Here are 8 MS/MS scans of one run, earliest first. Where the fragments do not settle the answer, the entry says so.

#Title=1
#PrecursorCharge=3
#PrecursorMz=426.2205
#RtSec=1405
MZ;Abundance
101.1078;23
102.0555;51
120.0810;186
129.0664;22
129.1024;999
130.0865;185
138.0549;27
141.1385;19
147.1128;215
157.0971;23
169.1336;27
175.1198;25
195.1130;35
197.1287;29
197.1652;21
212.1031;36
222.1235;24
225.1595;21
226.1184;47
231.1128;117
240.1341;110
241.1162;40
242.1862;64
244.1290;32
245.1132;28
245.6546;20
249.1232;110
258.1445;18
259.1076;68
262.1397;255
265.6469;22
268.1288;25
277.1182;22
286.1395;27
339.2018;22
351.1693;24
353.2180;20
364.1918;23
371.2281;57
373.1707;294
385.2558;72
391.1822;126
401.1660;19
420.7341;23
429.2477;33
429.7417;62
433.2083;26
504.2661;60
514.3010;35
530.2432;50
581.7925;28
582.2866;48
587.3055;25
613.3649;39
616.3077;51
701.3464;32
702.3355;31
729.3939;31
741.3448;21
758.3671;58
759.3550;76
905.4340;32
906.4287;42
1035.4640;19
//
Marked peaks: 147.1128 -> y1 +K; 262.1397 -> y2 +D; 391.1822 -> y3 +E; 504.2661 -> y4 +L; 702.3355 -> y6 +N[-17.0265]T; 759.3550 -> y7 +G; 906.4287 -> y8 +F; 1035.4640 -> y9 +E; 582.2866 -> y10++ +K; 242.1862 -> b2 +LK; 371.2281 -> b3 +E; 129.1024 -> y1-H2O; 130.0865 -> y1-NH3; 244.1290 -> y2-H2O; 245.1132 -> y2-NH3; 373.1707 -> y3-H2O; 587.3055 -> y5-H2O; 741.3448 -> y7-H2O; 225.1595 -> b2-NH3; 353.2180 -> b3-H2O; 240.1341 -> internal-KE-H2O; 249.1232 -> internal-EF-CO; 258.1445 -> internal-KE; 259.1076 -> internal-EF-H2O; 277.1182 -> internal-EF; 101.1078 -> imm K; 102.0555 -> imm E; 120.0810 -> imm F
Hits:
#1 LKEFGN[-17.0265]TLEDK, 70%
Measured neutral mass: 1275.640 Da

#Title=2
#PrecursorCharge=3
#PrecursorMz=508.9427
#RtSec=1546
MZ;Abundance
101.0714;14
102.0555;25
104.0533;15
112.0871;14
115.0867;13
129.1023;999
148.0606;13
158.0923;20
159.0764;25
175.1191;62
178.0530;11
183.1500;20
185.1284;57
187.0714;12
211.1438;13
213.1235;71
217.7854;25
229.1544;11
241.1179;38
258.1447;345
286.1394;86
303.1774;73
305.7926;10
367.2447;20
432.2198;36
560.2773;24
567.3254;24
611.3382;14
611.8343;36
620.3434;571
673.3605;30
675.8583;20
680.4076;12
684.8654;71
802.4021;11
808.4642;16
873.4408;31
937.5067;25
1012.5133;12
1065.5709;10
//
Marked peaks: 175.1191 -> y1 +R; 303.1774 -> y3 +GA; 432.2198 -> y4 +E; 560.2773 -> y5 +Q; 673.3605 -> y6 +L; 802.4021 -> y7 +E; 873.4408 -> y8 +A; 620.3434 -> y11++ +PLR; 684.8654 -> y12++ +E; 286.1394 -> b2 +[+57.0215]-VE; 675.8583 -> b12++; 158.0923 -> y1-NH3; 1012.5133 -> y9-NH3; 611.3382 -> y11-H2O++; 129.1023 -> a1; 258.1447 -> a2; 159.0764 -> internal-EG-CO; 183.1500 -> internal-PL-CO; 187.0714 -> internal-EG; 211.1438 -> internal-PL; 367.2447 -> internal-PLR; 567.3254 -> internal-PLRAE; 680.4076 -> internal-PLRAEL; 101.0714 -> imm Q; 102.0555 -> imm E; 112.0871 -> imm R-NH3
Hits:
#1 [+57.0215]-VEPLRAELQEGAR, 85%
Modified residues: carbamidomethylation on the N-terminus
Explained intensity: 88%
Taxon: Homo sapiens
Measured neutral mass: 1523.806 Da

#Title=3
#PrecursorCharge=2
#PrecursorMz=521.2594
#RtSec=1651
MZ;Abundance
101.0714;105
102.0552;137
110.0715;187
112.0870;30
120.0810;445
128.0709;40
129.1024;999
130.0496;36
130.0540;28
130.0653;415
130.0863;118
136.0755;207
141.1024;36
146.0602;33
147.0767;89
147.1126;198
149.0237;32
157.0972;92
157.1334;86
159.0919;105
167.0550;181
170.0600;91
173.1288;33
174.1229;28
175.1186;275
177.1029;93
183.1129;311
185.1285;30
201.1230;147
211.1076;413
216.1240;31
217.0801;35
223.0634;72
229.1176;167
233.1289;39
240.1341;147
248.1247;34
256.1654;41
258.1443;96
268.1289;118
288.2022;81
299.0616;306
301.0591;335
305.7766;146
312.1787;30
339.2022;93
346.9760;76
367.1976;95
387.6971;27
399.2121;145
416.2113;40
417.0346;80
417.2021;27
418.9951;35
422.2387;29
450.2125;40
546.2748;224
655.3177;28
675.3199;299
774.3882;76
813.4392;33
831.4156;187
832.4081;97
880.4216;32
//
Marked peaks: 175.1186 -> y1 +R; 312.1787 -> y2 +H; 399.2121 -> y3 +S; 546.2748 -> y4 +F; 675.3199 -> y5 +E; 774.3882 -> y6 +V; 387.6971 -> y6++; 831.4156 -> y7 +G; 416.2113 -> y7++; 211.1076 -> b2 +VQ[-17.0265]; 268.1289 -> b3 +G; 367.1976 -> b4 +V; 183.1129 -> a2; 240.1341 -> a3; 339.2022 -> a4; 102.0552 -> imm E; 110.0715 -> imm H; 112.0870 -> imm R-NH3; 120.0810 -> imm F
Hits:
#1 VQ[-17.0265]GVEFSHR, 75%
Measured neutral mass: 1040.504 Da

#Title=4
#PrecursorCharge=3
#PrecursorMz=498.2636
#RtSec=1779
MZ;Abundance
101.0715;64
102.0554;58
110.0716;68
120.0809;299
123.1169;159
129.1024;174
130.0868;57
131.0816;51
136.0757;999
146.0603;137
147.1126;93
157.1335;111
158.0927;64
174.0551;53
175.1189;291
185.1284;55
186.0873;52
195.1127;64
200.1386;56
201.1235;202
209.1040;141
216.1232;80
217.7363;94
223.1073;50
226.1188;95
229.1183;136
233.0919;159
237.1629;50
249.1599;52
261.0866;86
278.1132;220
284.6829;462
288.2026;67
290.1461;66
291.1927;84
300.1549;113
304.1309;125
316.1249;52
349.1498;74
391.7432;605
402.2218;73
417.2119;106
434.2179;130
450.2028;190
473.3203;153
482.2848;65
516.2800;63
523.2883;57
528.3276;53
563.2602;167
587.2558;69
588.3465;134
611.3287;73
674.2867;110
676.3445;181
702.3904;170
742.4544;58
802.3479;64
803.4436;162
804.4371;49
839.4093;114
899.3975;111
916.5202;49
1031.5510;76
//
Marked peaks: 175.1189 -> y1 +R; 288.2026 -> y2 +L; 473.3203 -> y4 +GK; 237.1629 -> y4++; 588.3465 -> y5 +N[+0.9840]; 702.3904 -> y6 +N; 803.4436 -> y7 +T; 402.2218 -> y7++; 916.5202 -> y8 +L; 1031.5510 -> y9 +D; 516.2800 -> y9++; 278.1132 -> b2 +YN; 349.1498 -> b3 +A; 158.0927 -> y1-NH3; 200.1386 -> y3-NH3++; 261.0866 -> b2-NH3; 300.1549 -> internal-ALD; 136.0757 -> imm Y
Hits:
#1 YNALDLTNN[+0.9840]GKLR, 99%
Modified residues: deamidation on N9
Explained intensity: 35%
Taxon: Homo sapiens
Measured neutral mass: 1491.769 Da

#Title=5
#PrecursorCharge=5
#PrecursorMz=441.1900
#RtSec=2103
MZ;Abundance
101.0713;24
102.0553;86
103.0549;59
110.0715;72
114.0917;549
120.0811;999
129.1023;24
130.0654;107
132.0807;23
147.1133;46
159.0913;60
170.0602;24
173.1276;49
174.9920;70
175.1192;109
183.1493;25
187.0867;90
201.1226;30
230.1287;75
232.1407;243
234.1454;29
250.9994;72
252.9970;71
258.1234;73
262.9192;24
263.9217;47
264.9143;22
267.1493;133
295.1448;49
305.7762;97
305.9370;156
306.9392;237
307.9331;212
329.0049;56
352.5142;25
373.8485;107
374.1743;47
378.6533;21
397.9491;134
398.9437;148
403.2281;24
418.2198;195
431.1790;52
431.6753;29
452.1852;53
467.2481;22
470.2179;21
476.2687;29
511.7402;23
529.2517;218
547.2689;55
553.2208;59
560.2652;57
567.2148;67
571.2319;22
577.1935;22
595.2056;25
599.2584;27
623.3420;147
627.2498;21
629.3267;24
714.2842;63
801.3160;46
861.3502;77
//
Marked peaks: 175.1192 -> y1 +R; 232.1407 -> y2 +G; 418.2198 -> y3 +W; 378.6533 -> y6++ +ANE[+23.9581]; 571.2319 -> y10++; 295.1448 -> b2 +FF; 861.3502 -> b8; 431.1790 -> b8++; 267.1493 -> a2; 101.0713 -> imm Q; 102.0553 -> imm E; 110.0715 -> imm H; 120.0811 -> imm F; 159.0913 -> imm W
Hits:
#1 FFGHGAEDSLADQAANEWGR, carrying an aluminium ion in place of three protons (+23.958 Da) at an undetermined site, 40%
Measured neutral mass: 2200.914 Da

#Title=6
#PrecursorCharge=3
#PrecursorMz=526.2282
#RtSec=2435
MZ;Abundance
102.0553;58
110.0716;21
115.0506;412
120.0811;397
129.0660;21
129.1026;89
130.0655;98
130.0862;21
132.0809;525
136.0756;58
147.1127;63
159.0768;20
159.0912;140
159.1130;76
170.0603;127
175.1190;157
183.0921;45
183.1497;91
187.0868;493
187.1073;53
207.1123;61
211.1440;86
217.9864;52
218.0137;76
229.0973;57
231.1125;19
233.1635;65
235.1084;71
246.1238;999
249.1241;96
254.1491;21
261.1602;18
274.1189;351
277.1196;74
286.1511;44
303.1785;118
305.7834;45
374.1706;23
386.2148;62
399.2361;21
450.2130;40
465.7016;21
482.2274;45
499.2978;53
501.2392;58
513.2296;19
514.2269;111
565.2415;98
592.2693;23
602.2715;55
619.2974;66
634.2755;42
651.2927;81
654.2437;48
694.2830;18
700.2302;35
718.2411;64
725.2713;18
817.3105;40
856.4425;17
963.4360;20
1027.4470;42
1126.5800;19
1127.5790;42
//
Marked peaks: 175.1190 -> y1 +R; 303.1785 -> y2 +Q; 450.2130 -> y3 +M[+15.9949]; 565.2415 -> y4 +D; 718.2411 -> y5 +E[+23.9581]; 817.3105 -> y6 +V; 465.7016 -> y7++ +L; 1027.4470 -> y8 +P; 514.2269 -> y8++; 274.1189 -> b2 +SW; 286.1511 -> y2-NH3; 386.2148 -> y3-CH4SO; 501.2392 -> y4-CH4SO; 654.2437 -> y5-CH4SO; 700.2302 -> y5-H2O; 482.2274 -> y8-CH4SO++; 246.1238 -> a2; 183.1497 -> internal-PL-CO; 211.1440 -> internal-PL; 249.1241 -> internal-FE-CO; 277.1196 -> internal-FE; 374.1706 -> internal-FEP; 725.2713 -> internal-PLVE[+23.9581]DM[+15.9949]; 102.0553 -> imm E; 120.0811 -> imm F; 159.0912 -> imm W
Hits:
#1 SWFEPLVEDM[+15.9949]QR and an aluminium ion in place of three protons (+23.958 Da), position not fixed by the fragments, 90%
Taxon: Homo sapiens
Measured neutral mass: 1575.663 Da

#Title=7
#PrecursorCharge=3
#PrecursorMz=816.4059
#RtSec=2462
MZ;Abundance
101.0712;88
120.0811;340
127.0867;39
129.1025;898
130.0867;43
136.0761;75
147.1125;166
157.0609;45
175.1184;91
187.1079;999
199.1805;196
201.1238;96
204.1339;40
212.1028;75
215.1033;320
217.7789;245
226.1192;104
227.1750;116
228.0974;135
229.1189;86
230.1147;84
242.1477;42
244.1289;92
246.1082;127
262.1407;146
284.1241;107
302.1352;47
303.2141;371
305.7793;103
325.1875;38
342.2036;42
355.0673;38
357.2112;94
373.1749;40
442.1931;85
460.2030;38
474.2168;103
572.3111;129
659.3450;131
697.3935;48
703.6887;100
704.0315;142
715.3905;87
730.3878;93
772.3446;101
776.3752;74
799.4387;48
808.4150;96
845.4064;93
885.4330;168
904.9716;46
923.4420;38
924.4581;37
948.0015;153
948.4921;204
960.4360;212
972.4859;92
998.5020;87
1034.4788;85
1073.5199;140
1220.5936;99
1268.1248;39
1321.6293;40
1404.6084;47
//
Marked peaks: 175.1184 -> y1 +R; 303.2141 -> y2 +K; 572.3111 -> y5 +PGD; 659.3450 -> y6 +S; 730.3878 -> y7 +A; 845.4064 -> y8 +D; 960.4360 -> y9 +D; 1073.5199 -> y10 +L; 1220.5936 -> y11 +F; 1321.6293 -> y12 +T; 244.1289 -> b2 +DK; 772.3446 -> b6; 885.4330 -> b7 +L; 998.5020 -> b8 +L; 972.4859 -> y17-NH3++; 226.1192 -> b2-H2O; 101.0712 -> imm Q; 120.0811 -> imm F
Hits:
#1 DKDQE[+57.0215]VLLQTFLDDASPGDKR, 30%
#2 DKD[+57.0215]QEVLLQTFLDDASPGDKR, 25%
#3 [+57.0215]-DKDQEVLLQTFLDDASPGDKR, 5%
#4 DK[+57.0215]DQEVLLQTFLDDASPGDKR, 5%
Positional isomers that this scan does not fully resolve.
Measured neutral mass: 2446.196 Da

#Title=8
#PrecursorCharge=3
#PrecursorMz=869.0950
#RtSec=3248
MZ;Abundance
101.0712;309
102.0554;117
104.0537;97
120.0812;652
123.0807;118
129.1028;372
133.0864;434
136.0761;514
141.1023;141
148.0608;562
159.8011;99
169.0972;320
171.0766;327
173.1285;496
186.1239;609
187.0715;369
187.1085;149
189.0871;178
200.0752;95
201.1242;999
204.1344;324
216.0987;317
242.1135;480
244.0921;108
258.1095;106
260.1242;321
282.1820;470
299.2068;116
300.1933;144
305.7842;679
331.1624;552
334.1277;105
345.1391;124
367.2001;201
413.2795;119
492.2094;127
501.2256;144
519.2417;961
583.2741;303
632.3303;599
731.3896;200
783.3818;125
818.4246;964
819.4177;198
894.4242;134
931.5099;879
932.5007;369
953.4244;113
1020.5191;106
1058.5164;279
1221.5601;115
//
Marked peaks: 148.0608 -> y1 +E; 334.1277 -> y3 +GE; 519.2417 -> y4 +K[+57.0215]; 632.3303 -> y5 +L; 731.3896 -> y6 +V; 818.4246 -> y7 +S; 931.5099 -> y8 +L; 189.0871 -> b2 +ST; 260.1242 -> b3 +A; 331.1624 -> b4 +A; 501.2256 -> y4-H2O; 1020.5191 -> y18-NH3++; 171.0766 -> b2-H2O; 242.1135 -> b3-H2O; 169.0972 -> internal-SV-H2O; 173.1285 -> internal-LS-CO; 187.0715 -> internal-GE; 187.1085 -> internal-SV; 201.1242 -> internal-LS; 216.0987 -> internal-DQ-CO; 244.0921 -> internal-DQ; 282.1820 -> internal-VLS-H2O; 299.2068 -> internal-LK[+57.0215]; 300.1933 -> internal-VLS; 345.1391 -> internal-TDQ; 413.2795 -> internal-LSVL; 492.2094 -> internal-FTDQ; 101.0712 -> imm Q; 102.0554 -> imm E; 104.0537 -> imm M; 120.0812 -> imm F; 136.0761 -> imm Y
Hits:
#1 STAAMSTYTGIFTDQVLSVLK[+57.0215]GEE, 15%
#2 STAAMSTYTGIFTDQVLSVLKGEE[+57.0215], 10%
#3 STAAMSTYTGIFTDQVLSVLKGE[+57.0215]E, 10%
Positional isomers that this scan does not fully resolve.
Measured neutral mass: 2604.263 Da

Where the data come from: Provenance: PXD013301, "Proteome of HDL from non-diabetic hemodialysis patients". The sample under study is from Homo sapiens. HDL isolated from EDTA plasma by stepwise KBr density-gradient ultracentrifugation; reduced, alkylated, trypsin-digested, C18 desalted; nano-RSLC C18 coupled to Q Exactive HF, Top 20 HCD data-dependent acquisition, label-free quantification. Experimental condition: material: HDL from plasma; clinical group: healthy control (potential kidney donor). Proteins were digested with trypsin.